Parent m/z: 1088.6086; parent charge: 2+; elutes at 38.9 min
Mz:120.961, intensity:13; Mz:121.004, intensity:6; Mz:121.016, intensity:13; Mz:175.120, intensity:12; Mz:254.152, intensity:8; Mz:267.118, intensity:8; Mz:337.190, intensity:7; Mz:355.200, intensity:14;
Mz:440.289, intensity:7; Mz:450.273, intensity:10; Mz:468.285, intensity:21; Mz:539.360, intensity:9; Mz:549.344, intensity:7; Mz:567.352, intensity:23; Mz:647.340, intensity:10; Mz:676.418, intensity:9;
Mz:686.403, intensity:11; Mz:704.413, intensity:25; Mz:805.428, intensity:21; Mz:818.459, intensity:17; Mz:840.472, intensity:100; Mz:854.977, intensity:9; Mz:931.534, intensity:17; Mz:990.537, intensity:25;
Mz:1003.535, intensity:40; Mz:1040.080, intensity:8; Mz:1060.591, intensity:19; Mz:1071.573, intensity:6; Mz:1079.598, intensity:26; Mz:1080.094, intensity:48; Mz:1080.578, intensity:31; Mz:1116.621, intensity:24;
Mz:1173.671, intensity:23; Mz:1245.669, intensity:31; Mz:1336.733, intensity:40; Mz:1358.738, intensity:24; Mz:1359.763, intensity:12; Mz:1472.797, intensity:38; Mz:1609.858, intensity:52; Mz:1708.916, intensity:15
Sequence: PVGTLVHNLELYPGGGGQLVR (0.99)
PTMs: none
Elemental formula: C98H158N28O28
Calculated monoisotopic mass: 2175.1800 Da
Error: +10.4 ppm
Cleavages seen: 14 of 20
Marked peaks: 175.120 (y1+) | 254.152 (b3+) | 337.190 (b4-H2O+) | 355.200 (b4+) | 440.289 (a5+) | 450.273 (b5-H2O+) | 468.285 (b5+) | 539.360 (a6+) | 549.344 (b6-H2O+) | 567.352 (b6+) | 676.418 (a7+) | 686.403 (y7+) | 704.413 (b7+) | 805.428 (y15++) | 818.459 (b8+) | 840.472 (y9+) | 854.977 (y16++) | 931.534 (b9+) | 990.537 (y19++) | 1003.535 (y10+) | 1040.080 (y20++) | 1060.591 (b10+) | 1079.598 (prec-H2O++) | 1080.094 (prec-NH3++) | 1116.621 (y11+) | 1173.671 (b11+) | 1245.669 (y12+) | 1336.733 (b12+) | 1358.738 (y13+) | 1472.797 (y14+) | 1609.858 (y15+) | 1708.916 (y16+)

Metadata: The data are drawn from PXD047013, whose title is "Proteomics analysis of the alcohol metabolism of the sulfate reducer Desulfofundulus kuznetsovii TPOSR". Taxonomy: Desulfofundulus sp. TPOSR. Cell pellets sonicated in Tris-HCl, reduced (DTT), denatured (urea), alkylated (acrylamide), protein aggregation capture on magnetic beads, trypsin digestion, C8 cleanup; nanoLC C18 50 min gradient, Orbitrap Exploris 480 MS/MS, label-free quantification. Sample conditions: strain: TPOSR (DSM 110707); genome: GCF_011393055.1; material: cells; treatment: lactate (20 mM) as electron donor; time: mid-exponential phase. Protease: trypsin. Acquired on Orbitrap Exploris 480 with HCD.